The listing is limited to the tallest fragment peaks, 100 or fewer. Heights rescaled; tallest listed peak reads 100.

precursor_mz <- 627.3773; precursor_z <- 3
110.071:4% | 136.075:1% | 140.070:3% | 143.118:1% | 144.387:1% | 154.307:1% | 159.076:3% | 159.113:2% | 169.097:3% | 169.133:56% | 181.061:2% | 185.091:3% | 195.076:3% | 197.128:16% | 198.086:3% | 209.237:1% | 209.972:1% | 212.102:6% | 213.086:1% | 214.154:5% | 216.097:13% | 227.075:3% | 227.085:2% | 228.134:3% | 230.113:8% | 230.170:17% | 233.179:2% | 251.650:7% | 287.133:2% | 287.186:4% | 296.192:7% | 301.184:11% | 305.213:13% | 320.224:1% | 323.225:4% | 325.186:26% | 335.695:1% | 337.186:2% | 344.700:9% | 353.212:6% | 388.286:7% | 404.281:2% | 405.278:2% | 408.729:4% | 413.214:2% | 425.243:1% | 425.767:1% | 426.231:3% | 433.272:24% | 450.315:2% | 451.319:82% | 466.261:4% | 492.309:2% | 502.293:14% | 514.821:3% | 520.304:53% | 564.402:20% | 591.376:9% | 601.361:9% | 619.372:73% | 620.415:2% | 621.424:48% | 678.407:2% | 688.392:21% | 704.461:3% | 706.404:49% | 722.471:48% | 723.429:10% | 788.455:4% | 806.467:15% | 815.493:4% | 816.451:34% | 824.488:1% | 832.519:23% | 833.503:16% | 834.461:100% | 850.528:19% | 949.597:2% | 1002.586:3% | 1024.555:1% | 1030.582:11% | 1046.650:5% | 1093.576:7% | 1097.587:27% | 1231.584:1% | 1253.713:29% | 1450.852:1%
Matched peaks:
internal TG	159.08
internal PV-CO	169.13
internal PV	197.13
internal SQ-H2O	198.09
internal QT-H2O	212.10
internal SQ	216.10
internal VQ	228.13
internal QT	230.11
internal QTG	287.13
tag ion	305.21
internal QPV	325.19
a1	405.28
y5^2+	425.77
internal PVQT	426.23
b1	433.27
y1	451.32
a2	492.31
b2-H2O	502.29
y7-H2O^2+	514.82
b2	520.30
y2	564.40
a3	591.38
b3-H2O	601.36
b3	619.37
y3	621.42
a4	678.41
b4-H2O	688.39
y4-H2O	704.46
b4	706.40
y4	722.47
a5	806.47
b5-H2O	816.45
y5-H2O	832.52
y5-NH3	833.50
b5	834.46
y5	850.53
y6	949.60
a7	1002.59
b7	1030.58
y7	1046.65
Peptide matches:
#1 [TMTpro]-QSVSQPVQTGLK[TMTpro] (prob. 99%)
Mods: a TMTpro tag on the N-terminus and a TMTpro tag on K12; Elemental formula: C70[13C]14H144N18[15N]4O25; Calculated mass: 1879.1024 Da; Precursor mass error: +4.1 ppm; Explained intensity: 79%; Cleavages seen: 11 of 11; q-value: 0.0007; Neutral mass: 1879.110 Da; Order taken from the database: none

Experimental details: Digested with trypsin. MS/MS acquired on Orbitrap Exploris 480. The software merged each recognised isotope cluster into one peak at charge 1.